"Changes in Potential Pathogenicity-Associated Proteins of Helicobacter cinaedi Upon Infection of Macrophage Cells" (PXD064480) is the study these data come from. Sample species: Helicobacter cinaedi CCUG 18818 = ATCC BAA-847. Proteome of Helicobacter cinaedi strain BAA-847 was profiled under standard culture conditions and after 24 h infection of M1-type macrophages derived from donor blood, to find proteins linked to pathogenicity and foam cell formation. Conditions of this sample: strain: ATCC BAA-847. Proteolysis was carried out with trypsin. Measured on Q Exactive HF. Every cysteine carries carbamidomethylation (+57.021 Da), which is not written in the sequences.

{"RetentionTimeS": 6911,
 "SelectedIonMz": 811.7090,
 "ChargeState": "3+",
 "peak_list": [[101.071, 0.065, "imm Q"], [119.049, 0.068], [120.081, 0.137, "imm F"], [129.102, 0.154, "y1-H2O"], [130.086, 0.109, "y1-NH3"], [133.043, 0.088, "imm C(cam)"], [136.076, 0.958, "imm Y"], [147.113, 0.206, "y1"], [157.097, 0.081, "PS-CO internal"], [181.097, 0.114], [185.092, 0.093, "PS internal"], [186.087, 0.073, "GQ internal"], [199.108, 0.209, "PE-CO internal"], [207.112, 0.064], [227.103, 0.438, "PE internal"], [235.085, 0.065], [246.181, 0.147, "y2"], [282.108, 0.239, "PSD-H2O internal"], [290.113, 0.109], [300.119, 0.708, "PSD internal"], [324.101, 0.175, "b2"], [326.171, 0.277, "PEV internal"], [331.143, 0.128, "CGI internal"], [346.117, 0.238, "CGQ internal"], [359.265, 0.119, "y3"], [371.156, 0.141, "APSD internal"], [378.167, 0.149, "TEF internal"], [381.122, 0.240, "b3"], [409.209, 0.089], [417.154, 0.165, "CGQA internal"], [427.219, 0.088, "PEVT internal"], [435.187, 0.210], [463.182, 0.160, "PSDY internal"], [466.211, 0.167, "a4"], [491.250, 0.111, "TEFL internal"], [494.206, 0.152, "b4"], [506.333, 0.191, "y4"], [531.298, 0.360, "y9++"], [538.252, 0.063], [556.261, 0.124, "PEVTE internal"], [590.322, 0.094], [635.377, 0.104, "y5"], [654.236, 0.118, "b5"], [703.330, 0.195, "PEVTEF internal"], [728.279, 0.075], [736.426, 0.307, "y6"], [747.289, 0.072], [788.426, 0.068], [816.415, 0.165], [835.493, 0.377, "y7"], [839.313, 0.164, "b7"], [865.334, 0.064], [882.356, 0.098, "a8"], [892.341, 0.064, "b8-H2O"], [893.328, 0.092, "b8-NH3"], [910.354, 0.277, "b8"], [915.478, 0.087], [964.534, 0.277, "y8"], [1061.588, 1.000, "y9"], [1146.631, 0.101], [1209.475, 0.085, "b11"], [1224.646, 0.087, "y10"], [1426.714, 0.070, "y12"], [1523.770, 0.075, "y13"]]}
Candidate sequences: {"YCGICGQAPSDYPEVTEFLVK": 0.99}
Mods: only the fixed ones
Intensity explained: 87%
Backbone bonds with an ion: 17 of 20
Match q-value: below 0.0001
From protein: Phosphoenolpyruvate synthase (ppsA, A0AAI8QG50)
Observed mass: 2432.105 Da
Residues the ladder does not order: Y1-C2, G6-Q7, S10-D11